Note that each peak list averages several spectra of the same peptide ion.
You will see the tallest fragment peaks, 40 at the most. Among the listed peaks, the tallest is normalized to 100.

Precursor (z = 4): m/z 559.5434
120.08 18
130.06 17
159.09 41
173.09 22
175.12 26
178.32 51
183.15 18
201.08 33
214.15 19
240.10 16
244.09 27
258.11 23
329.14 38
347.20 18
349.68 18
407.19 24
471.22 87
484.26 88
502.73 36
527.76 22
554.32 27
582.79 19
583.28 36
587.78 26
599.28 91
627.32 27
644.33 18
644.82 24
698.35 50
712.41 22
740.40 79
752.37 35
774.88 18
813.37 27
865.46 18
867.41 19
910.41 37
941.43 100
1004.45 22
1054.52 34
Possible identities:
1. IQALAGWIAEQIGADVN[Deamidated]HATR, very high
Monoisotopic mass: 2234.1444 Da | Intensity explained: 72% | Backbone bonds with an ion: 10 of 20 | Protein: Glycine--tRNA ligase beta subunit (glyS, P00961) | Taxon: Escherichia coli
Fragment assignments:
159.09,imm W
173.09,int. AT
175.12,y1
201.08,int. AE
214.15,a2
240.10,int. EQ-18
244.09,int. GAD
258.11,int. EQ
329.14,int. AEQ
347.20,y3
349.68,y6^2+
407.19,y7^2+
471.22,y9^2+
484.26,y4
527.76,y10^2+
554.32,b6
582.79,y11-18^2+
583.28,y11-17^2+
599.28,y5
698.35,y6
712.41,a7
740.40,b7
813.37,y7
941.43,y9
1054.52,y10

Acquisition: Organism: Escherichia coli. The method of fragmentation was HCD.